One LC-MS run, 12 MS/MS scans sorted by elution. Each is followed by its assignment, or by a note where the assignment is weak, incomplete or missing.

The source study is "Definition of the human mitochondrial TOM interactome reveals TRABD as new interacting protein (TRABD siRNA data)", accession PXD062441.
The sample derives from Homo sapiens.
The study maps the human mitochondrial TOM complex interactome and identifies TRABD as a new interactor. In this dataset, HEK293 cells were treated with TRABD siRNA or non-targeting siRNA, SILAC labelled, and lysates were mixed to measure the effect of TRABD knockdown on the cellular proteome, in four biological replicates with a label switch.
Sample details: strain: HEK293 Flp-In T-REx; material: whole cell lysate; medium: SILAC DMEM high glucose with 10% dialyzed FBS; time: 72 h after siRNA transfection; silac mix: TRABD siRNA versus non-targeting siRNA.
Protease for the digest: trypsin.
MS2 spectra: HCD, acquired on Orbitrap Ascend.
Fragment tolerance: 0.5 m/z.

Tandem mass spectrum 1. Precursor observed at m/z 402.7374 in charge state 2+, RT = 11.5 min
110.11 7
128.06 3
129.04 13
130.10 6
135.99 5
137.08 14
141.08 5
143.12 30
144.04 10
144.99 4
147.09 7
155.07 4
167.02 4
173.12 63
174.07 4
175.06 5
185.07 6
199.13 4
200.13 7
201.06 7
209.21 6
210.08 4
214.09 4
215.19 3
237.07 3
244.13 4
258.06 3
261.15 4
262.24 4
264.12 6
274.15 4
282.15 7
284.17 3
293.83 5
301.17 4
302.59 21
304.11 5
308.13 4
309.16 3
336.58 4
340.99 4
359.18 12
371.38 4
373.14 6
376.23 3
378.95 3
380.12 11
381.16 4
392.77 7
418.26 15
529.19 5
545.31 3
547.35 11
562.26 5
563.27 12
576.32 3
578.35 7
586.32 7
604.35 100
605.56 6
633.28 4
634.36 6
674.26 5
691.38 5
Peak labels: {"173.12": "a2", "185.07": "y1", "258.06": "b3", "264.12": "y2-H2O", "282.15": "y2", "302.59": "y5++", "359.18": "y6++ or a4", "418.26": "y3", "547.35": "y4", "586.32": "y5-H2O", "604.35": "y5"}
Likeliest peptide: SLGEK[+8.0142]PR[+10.0083] - very high
Calculated mass: 803.4620 Da
Taxon: Homo sapiens

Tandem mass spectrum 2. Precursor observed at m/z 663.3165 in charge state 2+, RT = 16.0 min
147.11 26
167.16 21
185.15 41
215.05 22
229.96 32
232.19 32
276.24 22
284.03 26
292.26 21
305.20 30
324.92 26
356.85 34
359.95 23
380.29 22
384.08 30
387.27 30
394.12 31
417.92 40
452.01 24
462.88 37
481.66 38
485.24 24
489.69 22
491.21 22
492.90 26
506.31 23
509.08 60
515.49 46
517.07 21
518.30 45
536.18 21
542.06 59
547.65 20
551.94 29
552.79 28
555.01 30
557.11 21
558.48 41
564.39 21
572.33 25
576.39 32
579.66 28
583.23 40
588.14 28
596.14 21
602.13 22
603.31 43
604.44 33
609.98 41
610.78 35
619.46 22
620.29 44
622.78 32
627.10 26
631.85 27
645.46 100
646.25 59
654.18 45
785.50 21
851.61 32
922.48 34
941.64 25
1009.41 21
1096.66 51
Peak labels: {"232.19": "y2", "491.21": "y5 or b5", "654.18": "precursor-H2O++", "922.48": "y10", "1009.41": "y11", "1096.66": "y12"}
Likeliest peptide: [+57.0215]-ATSSSSGSLSATGR - very low

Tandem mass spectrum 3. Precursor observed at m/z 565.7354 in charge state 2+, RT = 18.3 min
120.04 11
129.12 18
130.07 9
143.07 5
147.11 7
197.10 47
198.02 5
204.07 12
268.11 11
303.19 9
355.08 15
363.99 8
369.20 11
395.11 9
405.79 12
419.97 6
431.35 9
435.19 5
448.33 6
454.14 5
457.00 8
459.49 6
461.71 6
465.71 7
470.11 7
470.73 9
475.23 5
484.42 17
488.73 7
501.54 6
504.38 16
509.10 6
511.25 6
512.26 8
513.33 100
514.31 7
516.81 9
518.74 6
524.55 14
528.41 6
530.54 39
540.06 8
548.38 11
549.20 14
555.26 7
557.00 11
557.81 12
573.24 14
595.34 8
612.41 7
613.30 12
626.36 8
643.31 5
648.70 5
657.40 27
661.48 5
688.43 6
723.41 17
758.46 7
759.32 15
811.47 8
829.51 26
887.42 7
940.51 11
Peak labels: {"355.08": "b3-NH3", "395.11": "y3-H2O", "555.26": "y4-H2O", "557.00": "precursor-H2O++", "573.24": "y4", "759.32": "y5", "887.42": "y6"}
Likeliest peptide: ENQWC[+57.0215]EEK[+8.0142] - low

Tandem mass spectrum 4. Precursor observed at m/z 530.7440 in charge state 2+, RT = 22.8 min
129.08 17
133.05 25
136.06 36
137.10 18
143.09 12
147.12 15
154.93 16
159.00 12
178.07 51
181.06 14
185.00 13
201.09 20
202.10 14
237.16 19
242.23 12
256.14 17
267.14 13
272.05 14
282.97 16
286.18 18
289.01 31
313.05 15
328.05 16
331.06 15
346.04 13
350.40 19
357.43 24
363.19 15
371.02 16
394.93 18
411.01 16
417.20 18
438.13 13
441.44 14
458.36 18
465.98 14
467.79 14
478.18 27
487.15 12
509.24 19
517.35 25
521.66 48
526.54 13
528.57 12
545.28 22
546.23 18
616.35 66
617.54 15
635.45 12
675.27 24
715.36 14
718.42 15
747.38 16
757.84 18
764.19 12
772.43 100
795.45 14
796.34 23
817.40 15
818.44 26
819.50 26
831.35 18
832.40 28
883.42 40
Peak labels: {"133.05": "a1", "272.05": "b2-NH3", "286.18": "y2", "289.01": "b2", "328.05": "b3-H2O", "346.04": "b3", "517.35": "y4", "521.66": "precursor-H2O++", "616.35": "y5", "617.54": "y5 isotope", "715.36": "y6", "772.43": "y7", "883.42": "y8-NH3"}
Likeliest peptide: C[+57.0215]QGVVC[+57.0215]AMK[+8.0142] - very high
Calculated mass: 1059.4755 Da
Taxon: Homo sapiens

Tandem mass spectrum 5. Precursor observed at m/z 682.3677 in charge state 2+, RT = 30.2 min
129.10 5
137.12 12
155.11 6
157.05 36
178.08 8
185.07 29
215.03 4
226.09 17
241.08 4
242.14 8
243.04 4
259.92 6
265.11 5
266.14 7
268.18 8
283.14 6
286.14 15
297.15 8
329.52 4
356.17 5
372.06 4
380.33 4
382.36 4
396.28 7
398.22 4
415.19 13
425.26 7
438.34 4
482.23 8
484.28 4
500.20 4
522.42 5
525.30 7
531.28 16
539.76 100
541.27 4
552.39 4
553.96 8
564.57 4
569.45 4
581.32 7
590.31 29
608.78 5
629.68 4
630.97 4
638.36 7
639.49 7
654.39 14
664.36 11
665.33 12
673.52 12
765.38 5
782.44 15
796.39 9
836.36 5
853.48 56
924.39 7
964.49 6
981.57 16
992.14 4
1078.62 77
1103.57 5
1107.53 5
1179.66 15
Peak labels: {"137.12": "y1-H2O", "155.11": "y1", "157.05": "a2", "185.07": "b2", "265.11": "y2-H2O", "266.14": "y2-NH3", "268.18": "b3-H2O", "283.14": "y2", "286.14": "b3", "396.28": "y3", "525.30": "y4", "539.76": "y9++", "590.31": "y10++", "654.39": "y5", "673.52": "precursor-H2O++", "765.38": "y6-NH3", "782.44": "y6", "836.36": "y7-NH3", "853.48": "y7", "964.49": "y8-NH3", "981.57": "y8", "1078.62": "y9", "1179.66": "y10"}
Likeliest peptide: AITPQAQEELQK[+8.0142] - very high
Calculated mass: 1362.7234 Da
Taxon: Homo sapiens

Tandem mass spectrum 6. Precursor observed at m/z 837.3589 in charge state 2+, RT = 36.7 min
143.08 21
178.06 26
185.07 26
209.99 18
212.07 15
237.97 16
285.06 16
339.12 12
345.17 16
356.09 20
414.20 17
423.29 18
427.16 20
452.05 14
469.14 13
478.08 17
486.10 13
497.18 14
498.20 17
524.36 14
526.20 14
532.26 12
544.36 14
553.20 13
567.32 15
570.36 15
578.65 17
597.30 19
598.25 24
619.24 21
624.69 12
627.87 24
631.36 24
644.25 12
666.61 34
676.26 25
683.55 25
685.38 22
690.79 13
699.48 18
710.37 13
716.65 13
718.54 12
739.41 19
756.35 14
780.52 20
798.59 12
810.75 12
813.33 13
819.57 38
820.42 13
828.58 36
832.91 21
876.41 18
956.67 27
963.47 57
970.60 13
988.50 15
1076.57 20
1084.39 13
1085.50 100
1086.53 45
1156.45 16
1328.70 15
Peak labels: {"185.07": "y1", "598.25": "b5", "780.52": "y13++", "819.57": "y6", "820.42": "y6 isotope", "828.58": "precursor-H2O++", "876.41": "y7", "963.47": "y8", "1076.57": "y9", "1328.70": "y11"}
Likeliest peptide: NAC[+57.0215]DHLSGFNVC[+57.0215]NR[+10.0083] - very high
Calculated mass: 1672.7074 Da
Taxon: Homo sapiens

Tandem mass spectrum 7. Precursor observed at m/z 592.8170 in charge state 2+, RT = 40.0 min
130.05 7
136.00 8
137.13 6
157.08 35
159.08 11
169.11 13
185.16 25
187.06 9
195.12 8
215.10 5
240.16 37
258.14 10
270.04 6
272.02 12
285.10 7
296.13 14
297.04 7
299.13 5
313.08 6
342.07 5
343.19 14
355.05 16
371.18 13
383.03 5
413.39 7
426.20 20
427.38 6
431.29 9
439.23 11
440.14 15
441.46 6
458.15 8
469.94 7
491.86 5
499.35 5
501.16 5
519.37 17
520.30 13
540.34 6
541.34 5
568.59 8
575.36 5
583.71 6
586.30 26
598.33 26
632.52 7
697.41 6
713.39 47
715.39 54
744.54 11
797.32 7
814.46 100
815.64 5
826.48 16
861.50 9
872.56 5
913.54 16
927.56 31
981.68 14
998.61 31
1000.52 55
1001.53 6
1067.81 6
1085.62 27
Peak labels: {"159.08": "imm. W", "169.11": "b2-H2O", "185.16": "y1", "187.06": "b2", "240.16": "b3-H2O", "258.14": "b3", "343.19": "a4", "371.18": "y2 or b4", "458.15": "y3", "586.30": "y4", "697.41": "y5-H2O", "715.39": "y5", "814.46": "y6", "815.64": "y6 isotope", "927.56": "y7", "998.61": "y8", "1000.52": "b9", "1001.53": "b9 isotope", "1085.62": "y9"}
Likeliest peptide: VSAIVEQSWR[+10.0083] - very high
Calculated mass: 1183.6225 Da
Taxon: Homo sapiens

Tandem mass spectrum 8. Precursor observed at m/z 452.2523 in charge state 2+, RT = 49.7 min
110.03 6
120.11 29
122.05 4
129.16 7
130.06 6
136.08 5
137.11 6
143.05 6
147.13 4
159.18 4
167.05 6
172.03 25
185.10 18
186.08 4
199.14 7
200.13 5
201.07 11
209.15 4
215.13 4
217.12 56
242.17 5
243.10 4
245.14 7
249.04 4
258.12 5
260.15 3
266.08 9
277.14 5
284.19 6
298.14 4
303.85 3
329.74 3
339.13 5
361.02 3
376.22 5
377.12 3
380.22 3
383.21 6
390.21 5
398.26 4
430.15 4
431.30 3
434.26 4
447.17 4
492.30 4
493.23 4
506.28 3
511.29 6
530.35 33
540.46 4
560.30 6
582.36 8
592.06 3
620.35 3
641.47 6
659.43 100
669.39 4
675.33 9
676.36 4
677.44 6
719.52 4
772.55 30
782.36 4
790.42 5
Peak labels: {"120.11": "imm. F", "185.10": "y1", "217.12": "a2", "245.14": "b2", "266.08": "y4++ or y2-H2O", "284.19": "y2", "383.21": "y3", "530.35": "y4", "620.35": "b5", "641.47": "y5-H2O", "659.43": "y5", "719.52": "b6", "772.55": "y6"}
Likeliest peptide: MIEFVVR[+10.0083] - very high
Calculated mass: 902.4923 Da
Taxon: Homo sapiens

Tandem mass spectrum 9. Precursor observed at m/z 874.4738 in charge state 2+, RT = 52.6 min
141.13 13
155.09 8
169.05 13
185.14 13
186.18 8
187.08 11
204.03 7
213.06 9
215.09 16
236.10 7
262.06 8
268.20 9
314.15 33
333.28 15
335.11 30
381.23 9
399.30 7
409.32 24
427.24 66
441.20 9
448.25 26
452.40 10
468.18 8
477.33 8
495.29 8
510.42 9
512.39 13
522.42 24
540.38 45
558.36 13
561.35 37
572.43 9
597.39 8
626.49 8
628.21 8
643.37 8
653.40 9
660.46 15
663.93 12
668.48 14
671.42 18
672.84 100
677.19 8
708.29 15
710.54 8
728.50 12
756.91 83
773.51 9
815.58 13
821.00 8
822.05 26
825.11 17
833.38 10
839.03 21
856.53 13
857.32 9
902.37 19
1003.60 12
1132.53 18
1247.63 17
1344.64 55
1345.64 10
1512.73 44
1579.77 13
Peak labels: {"155.09": "y1", "236.10": "b2", "268.20": "y2", "333.28": "b3", "381.23": "y3", "452.40": "y4", "663.93": "y12-H2O++", "668.48": "y6", "672.84": "y12++", "708.29": "y13++", "756.91": "y14++", "815.58": "y7", "825.11": "y15++", "902.37": "y8", "1003.60": "y9", "1132.53": "y10", "1247.63": "y11", "1344.64": "y12", "1345.64": "y12 isotope", "1512.73": "y14"}
Likeliest peptide: VK[+8.0142]PAPDETSFSEALLK[+8.0142] - very high
Calculated mass: 1746.9375 Da
Taxon: Homo sapiens

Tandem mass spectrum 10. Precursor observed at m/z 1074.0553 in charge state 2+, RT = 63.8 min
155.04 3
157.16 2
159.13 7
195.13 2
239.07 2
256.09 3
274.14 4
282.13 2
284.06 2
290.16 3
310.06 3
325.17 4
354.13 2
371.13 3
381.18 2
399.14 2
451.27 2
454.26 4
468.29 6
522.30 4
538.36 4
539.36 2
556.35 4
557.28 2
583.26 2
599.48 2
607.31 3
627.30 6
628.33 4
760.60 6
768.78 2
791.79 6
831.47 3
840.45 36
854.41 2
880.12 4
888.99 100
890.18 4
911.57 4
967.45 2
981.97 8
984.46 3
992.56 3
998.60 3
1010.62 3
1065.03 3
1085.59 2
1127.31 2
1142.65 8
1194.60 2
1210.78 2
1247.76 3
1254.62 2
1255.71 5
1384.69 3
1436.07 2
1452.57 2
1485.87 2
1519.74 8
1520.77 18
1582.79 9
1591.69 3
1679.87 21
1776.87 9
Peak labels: {"155.04": "y1", "157.16": "a2", "159.13": "imm. W", "325.17": "y3", "371.13": "b3", "454.26": "y4", "468.29": "b4", "583.26": "y5", "831.47": "y17-H2O++", "840.45": "y17++", "854.41": "y8", "888.99": "y18++", "911.57": "y9", "981.97": "y19++", "998.60": "y10", "1065.03": "precursor-H2O++", "1085.59": "y11", "1142.65": "y12", "1255.71": "y13", "1384.69": "y14", "1485.87": "y15", "1582.79": "y16", "1679.87": "y17", "1776.87": "y18"}
Likeliest peptide: IAWPPPTELGSSGSALEEGIK[+8.0142] - very high
Calculated mass: 2146.1037 Da
Taxon: Homo sapiens

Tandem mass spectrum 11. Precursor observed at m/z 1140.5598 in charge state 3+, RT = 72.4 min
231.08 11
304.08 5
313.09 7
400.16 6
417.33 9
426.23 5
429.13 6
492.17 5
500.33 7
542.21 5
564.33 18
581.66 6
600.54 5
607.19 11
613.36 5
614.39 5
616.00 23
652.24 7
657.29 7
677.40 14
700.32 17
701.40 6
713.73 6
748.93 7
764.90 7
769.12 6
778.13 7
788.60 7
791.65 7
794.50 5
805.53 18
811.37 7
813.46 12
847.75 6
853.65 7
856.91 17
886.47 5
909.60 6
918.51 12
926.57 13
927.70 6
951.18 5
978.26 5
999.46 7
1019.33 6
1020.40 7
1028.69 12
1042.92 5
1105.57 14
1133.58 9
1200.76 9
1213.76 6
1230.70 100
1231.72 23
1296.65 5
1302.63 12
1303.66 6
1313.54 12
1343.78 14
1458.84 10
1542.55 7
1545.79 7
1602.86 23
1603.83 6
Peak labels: none
Likeliest peptide: not identified

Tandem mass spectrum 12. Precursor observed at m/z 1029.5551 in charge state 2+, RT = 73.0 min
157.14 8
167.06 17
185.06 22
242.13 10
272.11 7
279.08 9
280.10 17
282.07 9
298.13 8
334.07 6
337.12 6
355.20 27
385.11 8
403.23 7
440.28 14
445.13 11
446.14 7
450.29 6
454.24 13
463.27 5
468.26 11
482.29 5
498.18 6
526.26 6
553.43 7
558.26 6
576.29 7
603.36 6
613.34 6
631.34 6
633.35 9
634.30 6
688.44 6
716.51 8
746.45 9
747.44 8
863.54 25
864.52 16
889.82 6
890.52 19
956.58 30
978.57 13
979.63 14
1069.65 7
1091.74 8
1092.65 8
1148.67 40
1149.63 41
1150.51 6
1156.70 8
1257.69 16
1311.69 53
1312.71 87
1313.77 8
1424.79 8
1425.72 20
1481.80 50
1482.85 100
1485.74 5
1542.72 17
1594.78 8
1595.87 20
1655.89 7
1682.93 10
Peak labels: {"272.11": "b3-H2O", "385.11": "b4-H2O", "403.23": "b4", "498.18": "b5-H2O", "688.44": "b7", "956.58": "y8", "1069.65": "y9", "1156.70": "y10", "1257.69": "y11", "1485.74": "y13", "1542.72": "y14", "1655.89": "y15"}
Likeliest peptide: TSTILGDITSIPELADYIK[+8.0142] - high
Calculated mass: 2057.1024 Da
Taxon: Homo sapiens